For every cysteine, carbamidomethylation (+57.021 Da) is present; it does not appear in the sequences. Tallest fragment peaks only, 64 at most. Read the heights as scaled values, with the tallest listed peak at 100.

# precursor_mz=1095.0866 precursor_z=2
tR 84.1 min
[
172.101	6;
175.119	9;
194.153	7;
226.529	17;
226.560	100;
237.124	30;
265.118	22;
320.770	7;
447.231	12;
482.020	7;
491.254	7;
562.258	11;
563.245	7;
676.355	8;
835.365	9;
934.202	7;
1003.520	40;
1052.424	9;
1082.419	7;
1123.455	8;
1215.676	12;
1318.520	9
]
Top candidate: YVLDAGAQGVLVPMVSTAAQAK (tentative)
Measured neutral mass: 2188.159 Da
Peak labels: b4 at 491.25, y7 at 676.36, y10 at 1003.52, y12 at 1215.68

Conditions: The sample originates from Fomitopsis pinicola. The protease here was trypsin. Analysis was carried out on Orbitrap Exploris 480.